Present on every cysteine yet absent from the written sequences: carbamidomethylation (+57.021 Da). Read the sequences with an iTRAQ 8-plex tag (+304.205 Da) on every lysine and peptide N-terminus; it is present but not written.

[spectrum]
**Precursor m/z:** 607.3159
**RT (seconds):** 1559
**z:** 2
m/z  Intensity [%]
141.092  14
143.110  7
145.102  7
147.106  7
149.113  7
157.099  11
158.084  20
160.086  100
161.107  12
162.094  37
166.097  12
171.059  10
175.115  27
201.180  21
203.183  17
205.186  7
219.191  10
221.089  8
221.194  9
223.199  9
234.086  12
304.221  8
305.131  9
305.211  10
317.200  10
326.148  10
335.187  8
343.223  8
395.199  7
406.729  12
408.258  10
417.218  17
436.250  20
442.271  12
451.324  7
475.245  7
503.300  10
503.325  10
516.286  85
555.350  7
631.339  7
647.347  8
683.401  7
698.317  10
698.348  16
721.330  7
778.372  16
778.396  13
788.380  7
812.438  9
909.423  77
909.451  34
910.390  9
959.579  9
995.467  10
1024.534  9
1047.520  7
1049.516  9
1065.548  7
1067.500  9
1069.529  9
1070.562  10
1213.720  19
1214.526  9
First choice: MFDVGGQR
Match confidence: 0.90
Other contenders: none
Mods: only the fixed ones; Chemical formula: C45[13C]7H84N15[15N]O15S; Explained intensity: 18%; Bond coverage: 3 of 7; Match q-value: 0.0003; Measured neutral mass: 1212.617 Da; Stretches of unproven order: F2-D3, G5-R8
Labelled peaks: {"tag ion": 305.211, "a1": 408.258, "y4": 417.218, "b1": 436.250, "y5": 516.286, "b3": 698.348, "y7": 778.396}

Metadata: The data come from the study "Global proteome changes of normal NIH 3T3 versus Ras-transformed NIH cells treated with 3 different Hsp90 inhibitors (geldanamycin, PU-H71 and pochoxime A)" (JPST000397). The specimen is from Mus musculus. Conditions of this sample: material: cultured fibroblast cells; time: 24 h treatment; medium: DMEM with 10% fetal bovine serum; mixed in run: normal NIH-3T3 and Ras-transformed NIH-3T3 cells treated with vehicle (DMSO), geldanamycin, PU-H71 or pochoxime A. Proteolysis: trypsin. Measured on TripleTOF 5600.